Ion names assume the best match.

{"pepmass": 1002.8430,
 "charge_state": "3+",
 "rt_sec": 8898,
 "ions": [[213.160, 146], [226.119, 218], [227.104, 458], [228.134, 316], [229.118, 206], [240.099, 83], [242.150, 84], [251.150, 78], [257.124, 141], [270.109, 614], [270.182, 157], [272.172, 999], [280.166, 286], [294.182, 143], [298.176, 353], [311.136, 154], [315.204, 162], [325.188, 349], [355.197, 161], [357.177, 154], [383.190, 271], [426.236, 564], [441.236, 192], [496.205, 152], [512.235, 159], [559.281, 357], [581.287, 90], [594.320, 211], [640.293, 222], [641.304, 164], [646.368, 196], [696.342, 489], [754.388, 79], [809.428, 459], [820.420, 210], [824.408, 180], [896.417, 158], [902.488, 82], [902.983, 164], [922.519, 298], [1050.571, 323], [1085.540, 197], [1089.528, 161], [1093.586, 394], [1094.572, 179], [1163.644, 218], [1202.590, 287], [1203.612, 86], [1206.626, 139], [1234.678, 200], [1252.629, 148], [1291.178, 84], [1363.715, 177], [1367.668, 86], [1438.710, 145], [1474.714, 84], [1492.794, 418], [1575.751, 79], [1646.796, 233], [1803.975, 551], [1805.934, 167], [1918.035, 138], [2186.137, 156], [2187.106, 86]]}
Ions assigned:
mz,ion
272.17,y2 +PR
559.28,y5 +SAE
696.34,y6 +H
809.43,y7 +I
922.52,y8 +I
1050.57,y9 +Q
1163.64,y10 +L
1234.68,y11 +A
1363.72,y12 +E
1492.79,y13 +E
1803.98,y16 +PTI
902.49,y16++
2186.14,y20
1093.59,y20++
1206.63,y22++ +PE
298.18,b3 +TPV
426.24,b4 +Q
594.32,b6 +PA
820.42,b8 +PE
1089.53,b11 +PGD
1202.59,b12 +L
280.17,b3-H2O
270.18,a3
226.12,int QP
227.10,int PE
228.13,int VQ
229.12,int DL
242.15,int LQ
251.15,int IH
270.11,int PGD
325.19,int PVQ
383.19,int PGDL
441.24,int PTIE
496.21,int PEPGD
902.98,y16++ 13C
Best match: TPVQPAPEPGDLPTIEEALQIIHSAEPR via the M+1 peak (prob. 0.40)
Precursor neutral mass: 3005.507 Da (M+1 peak)

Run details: Source species: Felis catus. The protease here was trypsin. Instrument: Q Exactive HF; fragmentation: HCD.